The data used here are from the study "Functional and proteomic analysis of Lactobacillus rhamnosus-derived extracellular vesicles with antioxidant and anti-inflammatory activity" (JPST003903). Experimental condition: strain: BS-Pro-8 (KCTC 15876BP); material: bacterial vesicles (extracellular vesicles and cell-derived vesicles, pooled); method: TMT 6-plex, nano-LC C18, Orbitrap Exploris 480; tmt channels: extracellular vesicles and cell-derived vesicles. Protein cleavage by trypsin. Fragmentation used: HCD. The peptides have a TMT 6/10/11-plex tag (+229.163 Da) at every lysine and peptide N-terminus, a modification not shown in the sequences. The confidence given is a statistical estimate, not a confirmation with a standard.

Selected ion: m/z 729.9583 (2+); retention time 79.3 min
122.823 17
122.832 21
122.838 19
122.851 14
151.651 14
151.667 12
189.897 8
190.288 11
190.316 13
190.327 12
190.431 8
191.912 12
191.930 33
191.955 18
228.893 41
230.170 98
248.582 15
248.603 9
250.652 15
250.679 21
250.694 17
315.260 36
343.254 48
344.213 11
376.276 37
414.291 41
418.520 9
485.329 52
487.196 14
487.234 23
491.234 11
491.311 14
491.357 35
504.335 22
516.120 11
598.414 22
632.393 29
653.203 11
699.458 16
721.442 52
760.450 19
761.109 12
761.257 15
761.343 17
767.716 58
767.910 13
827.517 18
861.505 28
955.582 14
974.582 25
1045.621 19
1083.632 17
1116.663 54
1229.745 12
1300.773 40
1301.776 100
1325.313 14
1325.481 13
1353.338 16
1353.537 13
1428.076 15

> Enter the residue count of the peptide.
Length: 9 residues.

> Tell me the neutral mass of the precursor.
1457.902 Da, found by subtracting 1.00728 from the m/z and multiplying the difference by 2.

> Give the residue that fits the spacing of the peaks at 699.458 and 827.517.
Observed 128.059, residue mass 128.059, matched to glutamine (Q).

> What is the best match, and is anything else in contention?
IAALTQQQK, firm

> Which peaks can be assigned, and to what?
230.170 is cleaved tag, 1116.663 is y8, 721.442 is precursor-NH3(2+), 485.329 is b3, 343.254 is b1, 414.291 is b2, 376.276 is y1, 315.260 is a1, 632.393 is y3, 861.505 is y5, 974.582 is y6, 504.335 is y2, 598.414 is b4, 760.450 is y4, 1045.621 is y7, 827.517 is b6, 1083.632 is b8, 699.458 is b5, 955.582 is b7

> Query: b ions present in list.
b1, b2, b3, b4, b5, b6, b7 and b8.

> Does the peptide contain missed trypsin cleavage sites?
Missed sites: 0.